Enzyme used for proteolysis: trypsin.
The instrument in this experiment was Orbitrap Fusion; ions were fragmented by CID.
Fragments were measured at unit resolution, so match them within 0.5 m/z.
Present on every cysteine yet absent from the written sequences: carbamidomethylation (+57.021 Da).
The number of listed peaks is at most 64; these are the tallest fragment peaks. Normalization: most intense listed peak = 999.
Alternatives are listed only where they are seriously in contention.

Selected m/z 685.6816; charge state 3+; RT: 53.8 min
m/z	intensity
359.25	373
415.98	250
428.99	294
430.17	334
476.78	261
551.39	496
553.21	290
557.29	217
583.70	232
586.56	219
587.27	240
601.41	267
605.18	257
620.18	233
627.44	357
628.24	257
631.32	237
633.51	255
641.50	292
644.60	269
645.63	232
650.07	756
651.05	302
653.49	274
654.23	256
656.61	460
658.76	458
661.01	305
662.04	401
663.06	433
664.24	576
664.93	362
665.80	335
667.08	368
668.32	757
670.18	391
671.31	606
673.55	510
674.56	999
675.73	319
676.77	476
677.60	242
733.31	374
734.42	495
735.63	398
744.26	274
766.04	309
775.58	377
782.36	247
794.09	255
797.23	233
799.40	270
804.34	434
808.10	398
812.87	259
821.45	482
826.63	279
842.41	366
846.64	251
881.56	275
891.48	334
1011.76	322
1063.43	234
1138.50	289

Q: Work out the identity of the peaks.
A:
y6: 734.42
y7: 821.45
y8 2+: 476.78
y10: 1138.50
y11 2+: 605.18
y12 2+: 662.04
y15 2+: 782.36
b6: 620.18
b7: 733.31
b8: 846.64
b16 2+: 808.10
b17 2+ or y17-H2O 2+: 881.56

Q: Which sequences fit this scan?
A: M(+15.99)KESGALLAGEMSGHVFFK
Confidence in the match: 99%

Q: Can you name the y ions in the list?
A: y6, y7, y8, y10, y11, y12 and y15.